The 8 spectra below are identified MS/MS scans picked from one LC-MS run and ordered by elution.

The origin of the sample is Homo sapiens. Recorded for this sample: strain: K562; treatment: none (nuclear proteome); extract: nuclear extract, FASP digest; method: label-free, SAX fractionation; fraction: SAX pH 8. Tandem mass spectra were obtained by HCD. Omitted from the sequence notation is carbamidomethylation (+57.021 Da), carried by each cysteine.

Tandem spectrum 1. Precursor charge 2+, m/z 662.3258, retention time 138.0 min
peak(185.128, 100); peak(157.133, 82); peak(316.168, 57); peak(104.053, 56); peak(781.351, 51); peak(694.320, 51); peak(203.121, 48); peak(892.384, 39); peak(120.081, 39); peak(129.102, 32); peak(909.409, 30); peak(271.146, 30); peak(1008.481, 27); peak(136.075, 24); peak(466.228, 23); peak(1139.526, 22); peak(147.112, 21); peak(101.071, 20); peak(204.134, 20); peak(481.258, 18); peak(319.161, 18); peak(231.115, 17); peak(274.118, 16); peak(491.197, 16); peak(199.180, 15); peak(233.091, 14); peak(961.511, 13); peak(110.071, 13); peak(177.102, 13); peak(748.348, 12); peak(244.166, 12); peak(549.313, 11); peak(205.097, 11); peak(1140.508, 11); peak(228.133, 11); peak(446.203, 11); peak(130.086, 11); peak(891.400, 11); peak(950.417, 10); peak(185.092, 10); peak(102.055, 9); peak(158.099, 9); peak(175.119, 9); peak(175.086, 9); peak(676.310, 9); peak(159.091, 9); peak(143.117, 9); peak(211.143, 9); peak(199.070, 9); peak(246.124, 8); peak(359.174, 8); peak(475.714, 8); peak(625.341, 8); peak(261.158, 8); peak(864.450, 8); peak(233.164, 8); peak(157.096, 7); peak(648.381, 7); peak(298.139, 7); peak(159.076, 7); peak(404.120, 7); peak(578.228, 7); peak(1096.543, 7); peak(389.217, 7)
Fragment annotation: 101.071 (immonium Q), 104.053 (immonium M), 120.081 (immonium F), 129.102 (y1-H2O), 130.086 (y1-NH3), 147.112 (y1), 157.096 (internal SP-CO), 157.133 (a2), 185.092 (internal SP), 185.128 (b2), 203.121 (internal MV-CO), 204.134 (y2), 228.133 (internal VQ), 231.115 (internal MV), 316.168 (b3), 319.161 (y3), 359.174 (internal MVQ), 446.203 (y8-H2O++), 466.228 (y4), 491.197 (internal PMFD), 676.310 (y6-H2O), 694.320 (y6), 781.351 (y7), 891.400 (y8-H2O), 892.384 (y8-NH3), 909.409 (y8), 1008.481 (y9), 1139.526 (y10)
Proposed peptide: AIMVQSPMFDGK
How sure: very strong
Backbone bonds with an ion: 9 of 11
From protein: Poly [ADP-ribose] polymerase 1 (PARP1, P09874)
Neutral mass: 1322.637 Da

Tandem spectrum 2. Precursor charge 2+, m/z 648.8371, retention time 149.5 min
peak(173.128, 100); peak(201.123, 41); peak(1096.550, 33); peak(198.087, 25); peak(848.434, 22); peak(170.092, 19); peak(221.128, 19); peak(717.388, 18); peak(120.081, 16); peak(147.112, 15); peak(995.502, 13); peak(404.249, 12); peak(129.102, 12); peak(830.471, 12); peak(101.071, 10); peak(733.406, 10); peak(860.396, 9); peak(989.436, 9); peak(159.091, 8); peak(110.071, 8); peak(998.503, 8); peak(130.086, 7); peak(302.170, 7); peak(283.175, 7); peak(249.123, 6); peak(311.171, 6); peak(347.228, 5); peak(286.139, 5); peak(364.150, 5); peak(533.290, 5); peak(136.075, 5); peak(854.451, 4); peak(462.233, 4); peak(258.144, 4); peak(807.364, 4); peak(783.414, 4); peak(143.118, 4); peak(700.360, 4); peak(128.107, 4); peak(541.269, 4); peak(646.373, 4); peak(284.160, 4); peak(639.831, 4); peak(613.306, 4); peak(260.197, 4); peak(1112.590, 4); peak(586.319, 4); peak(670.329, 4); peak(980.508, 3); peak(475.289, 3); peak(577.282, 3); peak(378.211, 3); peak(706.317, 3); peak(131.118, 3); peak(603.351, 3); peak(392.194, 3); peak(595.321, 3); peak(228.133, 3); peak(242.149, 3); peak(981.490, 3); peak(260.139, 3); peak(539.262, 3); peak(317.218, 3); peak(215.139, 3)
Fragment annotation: 120.081 (immonium F), 129.102 (y1-H2O), 130.086 (y1-NH3), 147.112 (y1), 173.128 (a2), 201.123 (b2), 221.128 (internal TF-CO), 249.123 (internal TF), 258.144 (internal SGI), 260.197 (y2), 284.160 (b3-H2O), 302.170 (b3), 317.218 (y3), 364.150 (internal TFD), 404.249 (y4), 533.290 (y5), 639.831 (prec-H2O++), 646.373 (y6), 733.406 (y7), 848.434 (y8), 995.502 (y9), 1096.550 (y10)
Proposed peptide: TVTFDSLESGIK
How sure: very strong
Backbone bonds with an ion: 10 of 11
From protein: Polyribonucleotide nucleotidyltransferase 1, mitochondrial (PNPT1, Q8TCS8)
Neutral mass: 1295.660 Da
Likely interfering peptide: LQYHAGLASGLLNQQSLK [z=3] - 242.149 (b2), 347.228 (y3), 475.289 (y4), 613.306 (b5), 670.329 (b6), 717.388 (y6), 783.414 (b7), 830.471 (y7), 854.451 (b8), 998.503 (b10)

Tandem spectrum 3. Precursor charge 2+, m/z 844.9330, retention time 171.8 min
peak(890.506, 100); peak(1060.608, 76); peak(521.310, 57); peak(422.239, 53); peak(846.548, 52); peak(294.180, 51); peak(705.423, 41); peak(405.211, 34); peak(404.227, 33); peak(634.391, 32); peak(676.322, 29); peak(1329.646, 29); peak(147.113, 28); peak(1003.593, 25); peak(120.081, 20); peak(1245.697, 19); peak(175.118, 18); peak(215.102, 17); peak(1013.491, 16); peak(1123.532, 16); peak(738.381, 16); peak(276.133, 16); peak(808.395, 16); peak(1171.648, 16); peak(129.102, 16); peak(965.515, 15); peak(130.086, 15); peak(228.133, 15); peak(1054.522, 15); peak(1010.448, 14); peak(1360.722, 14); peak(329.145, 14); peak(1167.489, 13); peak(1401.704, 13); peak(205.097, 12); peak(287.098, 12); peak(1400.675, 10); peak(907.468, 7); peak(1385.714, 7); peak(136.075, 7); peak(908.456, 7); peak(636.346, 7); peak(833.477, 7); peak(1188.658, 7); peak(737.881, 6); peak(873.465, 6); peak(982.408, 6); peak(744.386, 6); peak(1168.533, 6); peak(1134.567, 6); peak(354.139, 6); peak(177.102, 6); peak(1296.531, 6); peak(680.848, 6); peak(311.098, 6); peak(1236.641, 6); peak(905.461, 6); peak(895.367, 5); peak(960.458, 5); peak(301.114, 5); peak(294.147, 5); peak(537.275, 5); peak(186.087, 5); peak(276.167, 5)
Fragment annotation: 120.081 (immonium F), 129.102 (y1-H2O), 130.086 (y1-NH3), 147.113 (y1), 186.087 (internal GQ), 215.102 (b2), 228.133 (internal VQ), 276.133 (internal QF), 287.098 (internal NN[+0.9840]G), 294.180 (y2), 301.114 (internal N[+0.9840]GQ), 329.145 (b3), 404.227 (y3-H2O), 405.211 (y3-NH3), 422.239 (y3), 521.310 (y4), 634.391 (y5), 705.423 (y6), 737.881 (y14++), 833.477 (y7), 890.506 (y8), 1003.593 (y9), 1060.608 (y10), 1171.648 (y11-NH3), 1188.658 (y11), 1245.697 (y12), 1360.722 (y13)
Proposed peptide: VDNN[+0.9840]GQGLGQALVQFK
How sure: very strong
Backbone bonds with an ion: 14 of 15
From protein: RNA-binding protein 12 (RBM12, Q9NTZ6)
Neutral mass: 1687.851 Da

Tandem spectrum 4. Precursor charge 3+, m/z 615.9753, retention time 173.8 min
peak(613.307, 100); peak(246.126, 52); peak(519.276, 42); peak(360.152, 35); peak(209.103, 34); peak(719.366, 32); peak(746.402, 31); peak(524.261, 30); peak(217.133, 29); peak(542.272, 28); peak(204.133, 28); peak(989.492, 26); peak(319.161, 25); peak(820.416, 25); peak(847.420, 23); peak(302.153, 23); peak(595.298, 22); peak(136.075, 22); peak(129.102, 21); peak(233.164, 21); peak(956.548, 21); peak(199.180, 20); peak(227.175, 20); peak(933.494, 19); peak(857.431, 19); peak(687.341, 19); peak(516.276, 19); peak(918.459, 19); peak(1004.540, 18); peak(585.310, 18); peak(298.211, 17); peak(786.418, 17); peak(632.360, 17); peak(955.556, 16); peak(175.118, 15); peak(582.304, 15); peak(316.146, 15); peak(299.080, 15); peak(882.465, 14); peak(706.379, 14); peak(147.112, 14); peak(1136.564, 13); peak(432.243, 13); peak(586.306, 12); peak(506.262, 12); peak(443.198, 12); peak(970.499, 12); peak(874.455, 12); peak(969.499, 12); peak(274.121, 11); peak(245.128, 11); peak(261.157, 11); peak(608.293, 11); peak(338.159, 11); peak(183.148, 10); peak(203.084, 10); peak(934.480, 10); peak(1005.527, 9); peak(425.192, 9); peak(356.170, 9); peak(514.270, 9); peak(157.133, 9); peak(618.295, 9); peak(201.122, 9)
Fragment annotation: 129.102 (y1-H2O), 147.112 (y1), 201.122 (internal LS), 204.133 (y2), 209.103 (b2), 217.133 (internal PF-CO), 245.128 (internal PF), 319.161 (y3), 338.159 (b3-H2O), 356.170 (b3), 360.152 (internal PFD), 425.192 (b4-H2O), 432.243 (y4), 443.198 (b4), 519.276 (y5), 524.261 (b5-H2O), 542.272 (b5), 585.310 (a6), 595.298 (b6-H2O), 613.307 (b6), 632.360 (y6), 746.402 (y7), 857.431 (b8), 874.455 (y8), 989.492 (y9), 1136.564 (y10)
Proposed peptide: HAFSVAPFDQNLSIDGK
How sure: very strong
Backbone bonds with an ion: 15 of 16
From protein: Ubiquitin carboxyl-terminal hydrolase 48 (USP48, Q86UV5)
Neutral mass: 1844.904 Da

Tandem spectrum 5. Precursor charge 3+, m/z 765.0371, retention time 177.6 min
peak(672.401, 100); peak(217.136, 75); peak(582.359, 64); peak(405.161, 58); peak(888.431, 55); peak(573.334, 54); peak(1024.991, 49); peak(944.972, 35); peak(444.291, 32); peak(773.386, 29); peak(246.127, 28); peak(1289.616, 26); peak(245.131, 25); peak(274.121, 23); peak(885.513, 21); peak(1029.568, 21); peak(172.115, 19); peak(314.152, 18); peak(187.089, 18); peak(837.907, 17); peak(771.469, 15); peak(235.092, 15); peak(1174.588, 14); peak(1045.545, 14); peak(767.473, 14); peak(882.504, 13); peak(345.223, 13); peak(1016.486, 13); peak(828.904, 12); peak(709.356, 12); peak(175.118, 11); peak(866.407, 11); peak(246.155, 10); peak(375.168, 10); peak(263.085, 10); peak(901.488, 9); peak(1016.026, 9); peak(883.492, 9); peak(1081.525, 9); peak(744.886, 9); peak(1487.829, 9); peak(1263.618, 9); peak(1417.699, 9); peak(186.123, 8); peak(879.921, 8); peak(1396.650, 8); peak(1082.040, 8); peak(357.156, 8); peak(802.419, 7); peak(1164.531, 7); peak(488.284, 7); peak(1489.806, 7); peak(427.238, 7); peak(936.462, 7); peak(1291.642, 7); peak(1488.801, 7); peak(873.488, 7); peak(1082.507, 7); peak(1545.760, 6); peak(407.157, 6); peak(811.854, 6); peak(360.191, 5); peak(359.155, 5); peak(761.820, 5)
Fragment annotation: 175.118 (y1), 217.136 (a2), 245.131 (b2), 246.127 (internal LC-CO), 246.155 (y2), 274.121 (internal LC), 345.223 (y3), 357.156 (internal CLT-H2O), 359.155 (internal TEGA), 375.168 (internal CLT), 405.161 (b3), 444.291 (y4), 573.334 (y5), 672.401 (y6), 709.356 (y12++), 761.820 (b13++), 771.469 (y7), 773.386 (y14++), 828.904 (y15-H2O++), 837.907 (y15++), 879.921 (y16-NH3++), 885.513 (y8), 888.431 (y16++), 936.462 (y17-NH3++), 944.972 (y17++), 1024.991 (y18++), 1045.545 (y9), 1081.525 (y19++), 1174.588 (y10), 1289.616 (y11), 1417.699 (y12), 1545.760 (y14)
Proposed peptide: MLCLTEGAKDECNVVEVVAR
How sure: very strong
Backbone bonds with an ion: 18 of 19
From protein: Nucleoplasmin-3 (NPM3, O75607)
Neutral mass: 2292.089 Da

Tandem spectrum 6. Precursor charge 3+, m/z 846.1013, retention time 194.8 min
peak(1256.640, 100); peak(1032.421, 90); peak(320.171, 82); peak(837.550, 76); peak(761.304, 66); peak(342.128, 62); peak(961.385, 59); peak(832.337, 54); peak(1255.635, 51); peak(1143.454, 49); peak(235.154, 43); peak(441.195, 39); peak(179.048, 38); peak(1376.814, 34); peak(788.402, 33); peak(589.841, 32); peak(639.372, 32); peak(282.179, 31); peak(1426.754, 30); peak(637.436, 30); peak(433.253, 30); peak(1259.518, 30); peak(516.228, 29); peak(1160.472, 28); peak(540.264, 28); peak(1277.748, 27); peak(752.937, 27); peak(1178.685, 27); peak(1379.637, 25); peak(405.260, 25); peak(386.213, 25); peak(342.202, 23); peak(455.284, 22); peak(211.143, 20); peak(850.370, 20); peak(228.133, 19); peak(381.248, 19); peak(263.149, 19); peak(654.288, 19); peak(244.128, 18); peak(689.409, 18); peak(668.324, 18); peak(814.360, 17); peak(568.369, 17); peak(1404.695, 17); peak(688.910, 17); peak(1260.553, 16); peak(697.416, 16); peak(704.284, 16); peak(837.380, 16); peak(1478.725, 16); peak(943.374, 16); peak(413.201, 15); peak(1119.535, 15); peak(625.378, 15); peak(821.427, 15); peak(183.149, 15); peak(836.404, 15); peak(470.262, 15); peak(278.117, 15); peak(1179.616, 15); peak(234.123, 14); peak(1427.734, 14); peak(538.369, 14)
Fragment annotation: 179.048 (y1), 183.149 (internal IP-CO), 211.143 (internal IP), 228.133 (internal VQ), 278.117 (y2), 282.179 (internal PAL), 342.128 (internal PED), 381.248 (internal PALV), 441.195 (internal PEDV), 516.228 (y4), 538.369 (b5), 540.264 (internal PEDVV), 589.841 (b11++), 637.436 (b6), 639.372 (b12++), 668.324 (internal PEDVVQ), 688.910 (b13++), 689.409 (b13++ M+1), 704.284 (y6), 752.937 (b14++), 761.304 (y7), 832.337 (y8), 837.550 (b8), 850.370 (y16++), 943.374 (y9-H2O), 961.385 (y9), 1032.421 (y10), 1143.454 (y11-NH3), 1160.472 (y11), 1178.685 (b11), 1179.616 (b23++), 1277.748 (b12), 1376.814 (b13)
Proposed peptide: KKPALVSIPEDVVQAEAGGMHTVC
How sure: very strong
Backbone bonds with an ion: 14 of 23
From protein: Regulator of chromosome condensation (RCC1, P18754)
Neutral mass: 2535.282 Da

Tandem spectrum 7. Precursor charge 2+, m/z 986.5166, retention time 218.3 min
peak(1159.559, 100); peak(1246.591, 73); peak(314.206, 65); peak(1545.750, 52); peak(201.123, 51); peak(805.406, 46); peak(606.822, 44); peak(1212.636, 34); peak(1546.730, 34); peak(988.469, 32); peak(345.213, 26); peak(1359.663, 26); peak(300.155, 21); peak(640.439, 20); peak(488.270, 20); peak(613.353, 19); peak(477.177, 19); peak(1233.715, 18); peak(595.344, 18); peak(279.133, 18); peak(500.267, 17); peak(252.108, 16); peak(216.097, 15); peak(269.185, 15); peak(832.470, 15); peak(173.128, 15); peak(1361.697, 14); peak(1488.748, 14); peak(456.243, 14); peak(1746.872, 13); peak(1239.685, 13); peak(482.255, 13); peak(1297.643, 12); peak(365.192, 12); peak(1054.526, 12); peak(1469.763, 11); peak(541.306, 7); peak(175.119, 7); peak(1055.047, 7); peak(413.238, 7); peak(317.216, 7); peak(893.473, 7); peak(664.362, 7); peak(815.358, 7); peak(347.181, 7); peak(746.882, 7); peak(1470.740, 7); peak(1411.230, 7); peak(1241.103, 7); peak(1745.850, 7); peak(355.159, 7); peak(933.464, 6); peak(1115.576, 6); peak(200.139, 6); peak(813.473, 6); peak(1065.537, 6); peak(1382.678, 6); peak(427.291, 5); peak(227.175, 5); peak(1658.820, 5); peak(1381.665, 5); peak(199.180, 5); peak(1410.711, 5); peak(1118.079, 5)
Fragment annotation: 173.128 (a2), 199.180 (internal LL-CO), 201.123 (b2), 227.175 (internal LL), 300.155 (internal IGE), 314.206 (b3), 345.213 (y3), 355.159 (internal PEQ), 413.238 (internal LIGE), 427.291 (b4), 456.243 (y4-H2O), 595.344 (b6-H2O), 613.353 (b6), 805.406 (y7), 813.473 (b8), 933.464 (y8), 1159.559 (y10), 1246.591 (y11), 1359.663 (y12), 1545.750 (y14), 1658.820 (y15)
Proposed peptide: SLLIGELSPEQPSFEPTK
How sure: very strong
Backbone bonds with an ion: 9 of 17
From protein: Acyl-CoA (8-3)-desaturase (FADS1, O60427)
Neutral mass: 1971.019 Da

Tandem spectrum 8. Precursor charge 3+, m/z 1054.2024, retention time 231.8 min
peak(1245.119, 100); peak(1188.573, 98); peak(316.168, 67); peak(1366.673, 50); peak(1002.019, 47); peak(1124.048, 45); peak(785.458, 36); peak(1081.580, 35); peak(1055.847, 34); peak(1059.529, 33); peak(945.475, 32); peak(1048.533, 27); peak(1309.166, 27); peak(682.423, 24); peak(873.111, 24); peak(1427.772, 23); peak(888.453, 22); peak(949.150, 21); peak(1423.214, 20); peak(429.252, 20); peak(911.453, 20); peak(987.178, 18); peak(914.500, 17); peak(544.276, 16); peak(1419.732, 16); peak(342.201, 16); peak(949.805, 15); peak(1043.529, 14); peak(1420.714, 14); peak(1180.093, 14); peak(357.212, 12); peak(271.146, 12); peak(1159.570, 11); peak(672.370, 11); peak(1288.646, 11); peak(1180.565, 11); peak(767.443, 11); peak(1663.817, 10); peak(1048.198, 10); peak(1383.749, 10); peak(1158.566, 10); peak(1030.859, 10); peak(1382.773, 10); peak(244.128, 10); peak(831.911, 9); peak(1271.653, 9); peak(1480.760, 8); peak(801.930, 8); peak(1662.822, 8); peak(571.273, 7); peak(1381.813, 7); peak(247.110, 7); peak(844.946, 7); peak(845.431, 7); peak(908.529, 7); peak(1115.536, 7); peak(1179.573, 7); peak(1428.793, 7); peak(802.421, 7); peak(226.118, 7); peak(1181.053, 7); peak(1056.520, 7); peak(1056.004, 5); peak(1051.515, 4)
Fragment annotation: 244.128 (internal DK), 316.168 (b3), 342.201 (internal IID), 357.212 (internal IDK), 429.252 (b4), 544.276 (b5), 571.273 (b10-NH3++), 672.370 (b6), 682.423 (y6), 767.443 (b7-H2O), 785.458 (b7), 844.946 (y16++), 888.453 (y17++), 908.529 (y8-NH3), 914.500 (b8), 945.475 (y18++), 949.150 (y26+++), 1002.019 (y19++), 1043.529 (b9), 1048.198 (prec-H2O+++), 1048.533 (prec-NH3+++), 1059.529 (y20++), 1115.536 (y21-NH3++), 1124.048 (y21++), 1158.566 (b10), 1159.570 (b10 M+1), 1179.573 (y22-H2O++), 1188.573 (y22++), 1245.119 (y23++), 1271.653 (b11), 1309.166 (y24++), 1366.673 (y25++), 1423.214 (y26++)
Proposed peptide: AMIIDKLEEDINSSMTNSTAASRPPVTLR
How sure: strong
Backbone bonds with an ion: 12 of 28
From protein: Poly(rC)-binding protein 1 (PCBP1, Q15365)
Neutral mass: 3159.585 Da